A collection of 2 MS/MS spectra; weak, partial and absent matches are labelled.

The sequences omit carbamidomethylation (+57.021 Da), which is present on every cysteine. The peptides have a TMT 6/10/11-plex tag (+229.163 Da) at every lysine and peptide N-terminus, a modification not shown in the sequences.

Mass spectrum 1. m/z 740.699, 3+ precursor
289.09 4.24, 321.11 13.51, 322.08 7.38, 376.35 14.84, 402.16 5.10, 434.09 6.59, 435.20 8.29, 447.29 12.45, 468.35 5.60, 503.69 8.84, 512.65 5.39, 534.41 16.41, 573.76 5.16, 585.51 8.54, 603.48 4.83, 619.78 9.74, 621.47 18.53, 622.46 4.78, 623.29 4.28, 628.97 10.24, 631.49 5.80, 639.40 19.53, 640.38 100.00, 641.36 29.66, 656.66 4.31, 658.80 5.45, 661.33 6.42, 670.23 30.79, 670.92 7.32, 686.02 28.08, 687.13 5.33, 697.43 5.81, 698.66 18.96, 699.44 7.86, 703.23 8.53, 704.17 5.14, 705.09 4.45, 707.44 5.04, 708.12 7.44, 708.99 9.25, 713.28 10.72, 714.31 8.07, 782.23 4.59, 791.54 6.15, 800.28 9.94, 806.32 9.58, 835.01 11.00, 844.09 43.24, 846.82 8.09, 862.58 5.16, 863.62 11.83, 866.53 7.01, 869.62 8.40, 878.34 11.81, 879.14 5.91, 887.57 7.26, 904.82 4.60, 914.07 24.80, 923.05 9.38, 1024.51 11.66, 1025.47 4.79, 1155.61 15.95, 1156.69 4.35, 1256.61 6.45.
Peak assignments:
* 376.35 = y1
* 447.29 = y2
* 534.41 = y3
* 621.47 = y4
* 863.62 = y7
* 866.53 = b6
* 1024.51 = b8
* 1155.61 = b9
* 1256.61 = b10
* 628.97 = b10^2+
* 708.12 = b12^2+
* 800.28 = b14^2+
* 844.09 = b15^2+
* 887.57 = b16^2+
* 923.05 = b17^2+
* 603.48 = y4-H2O
* 619.78 = b10-H2O^2+
* 670.23 = b11-H2O^2+
* 791.54 = b14-H2O^2+
* 835.01 = b15-H2O^2+
* 914.07 = b17-H2O^2+
* 622.46 = y4 isotope
* 1025.47 = b8 isotope
* 1156.69 = b9 isotope
Possible sequences:
- ADSAEYSAMTTGGQSSAK - confident, 99%
Modified residues: only the fixed ones
Calculated mass: 2219.0782 Da
Matched intensity: 41%
Cleavages seen: 10 of 17
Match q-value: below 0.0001

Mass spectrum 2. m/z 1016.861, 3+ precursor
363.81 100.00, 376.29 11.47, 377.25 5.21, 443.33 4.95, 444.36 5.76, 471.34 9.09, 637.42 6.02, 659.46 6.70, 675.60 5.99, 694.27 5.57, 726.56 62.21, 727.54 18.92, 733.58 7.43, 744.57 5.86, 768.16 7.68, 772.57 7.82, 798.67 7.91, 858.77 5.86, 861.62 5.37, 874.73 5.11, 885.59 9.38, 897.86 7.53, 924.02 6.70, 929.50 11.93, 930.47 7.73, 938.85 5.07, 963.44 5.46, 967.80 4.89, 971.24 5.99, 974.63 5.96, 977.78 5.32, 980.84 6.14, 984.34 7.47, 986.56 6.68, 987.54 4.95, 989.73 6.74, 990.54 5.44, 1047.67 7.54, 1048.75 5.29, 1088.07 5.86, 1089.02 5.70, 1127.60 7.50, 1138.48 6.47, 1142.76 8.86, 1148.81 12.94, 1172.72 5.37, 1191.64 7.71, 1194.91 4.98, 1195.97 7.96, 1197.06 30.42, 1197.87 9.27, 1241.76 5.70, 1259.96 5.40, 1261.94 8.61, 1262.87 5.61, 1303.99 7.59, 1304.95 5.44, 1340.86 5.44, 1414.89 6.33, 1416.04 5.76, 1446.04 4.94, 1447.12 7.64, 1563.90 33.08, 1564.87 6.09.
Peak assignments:
* 376.29 = y1
* 726.56 = y4
* 363.81 = y4^2+
* 1142.76 = y8
* 1241.76 = y9
* 1340.86 = y10
* 637.42 = b3
* 929.50 = b5
* 1191.64 = b7
* 885.59 = y21-H2O^3+
* 727.54 = y4 isotope
* 930.47 = b5 isotope
Possible sequences:
- FMEYEM[+15.9949]DLTFVGVVGMLDPPRK - leaning, 75%
- FM[+15.9949]EYEMDLTFVGVVGMLDPPRK - doubtful, 20%
Too few site-determining ions to place the modification firmly.

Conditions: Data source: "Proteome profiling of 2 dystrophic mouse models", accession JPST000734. Sample origin: Mus musculus. Sample conditions: strain: C57BL/6 background; material: tibialis anterior muscle; health: mixed: healthy and Duchenne muscular dystrophy models; time: 16 weeks of age; multiplexed genotypes: wild type, mdx, mdx52 (3 mice each). Enzyme used for proteolysis: trypsin. MS instrument: Q Exactive | fragmentation: CID. Fragments were measured at unit resolution, so match them within 0.5 m/z.